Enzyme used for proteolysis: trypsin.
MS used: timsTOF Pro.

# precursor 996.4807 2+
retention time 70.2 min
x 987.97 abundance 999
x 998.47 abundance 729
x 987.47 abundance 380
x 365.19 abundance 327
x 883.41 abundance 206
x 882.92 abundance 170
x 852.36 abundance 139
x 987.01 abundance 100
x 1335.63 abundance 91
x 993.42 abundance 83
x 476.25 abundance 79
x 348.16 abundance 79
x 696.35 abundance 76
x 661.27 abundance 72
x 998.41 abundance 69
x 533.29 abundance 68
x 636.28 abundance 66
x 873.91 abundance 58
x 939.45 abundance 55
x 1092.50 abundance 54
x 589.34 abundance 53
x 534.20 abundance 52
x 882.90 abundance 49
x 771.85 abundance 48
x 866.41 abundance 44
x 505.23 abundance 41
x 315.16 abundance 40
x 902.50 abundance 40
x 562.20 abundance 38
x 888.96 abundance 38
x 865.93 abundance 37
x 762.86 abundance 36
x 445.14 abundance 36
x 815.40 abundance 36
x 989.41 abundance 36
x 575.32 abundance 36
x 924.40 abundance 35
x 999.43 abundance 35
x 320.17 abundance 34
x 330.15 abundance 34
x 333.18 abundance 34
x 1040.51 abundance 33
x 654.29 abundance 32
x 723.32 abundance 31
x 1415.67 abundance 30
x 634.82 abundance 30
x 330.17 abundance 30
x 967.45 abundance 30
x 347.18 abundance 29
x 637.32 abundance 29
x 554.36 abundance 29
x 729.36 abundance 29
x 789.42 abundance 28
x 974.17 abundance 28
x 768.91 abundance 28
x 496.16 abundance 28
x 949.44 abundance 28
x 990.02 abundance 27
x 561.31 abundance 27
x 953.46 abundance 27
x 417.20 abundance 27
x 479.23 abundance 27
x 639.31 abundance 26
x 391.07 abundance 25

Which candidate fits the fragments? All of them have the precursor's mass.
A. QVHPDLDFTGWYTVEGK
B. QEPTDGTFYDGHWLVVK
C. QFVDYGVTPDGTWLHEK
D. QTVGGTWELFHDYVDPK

A, peptide QVHPDLDFTGWYTVEGK. Ion types: b and y; matched: 8 for A, 1 for B, 0 for C and 0 for D.

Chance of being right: 0.99
Identified fragments:
- 315.16: y3-H2O
- 330.17: internal TVE
- 333.18: y3
- 347.18: b3-H2O
- 348.16: b3-NH3
- 365.19: b3
- 533.29: y5
- 696.35: y6
- 771.85: b13-H2O++
- 873.91: y15-H2O++
- 882.92: y15++
- 883.41: y15++ iso1
- 939.45: y8
- 987.47: parent-H2O++
- 987.97: parent-NH3++
- 1040.51: y9
- 1092.50: b10-H2O
- 1415.67: y12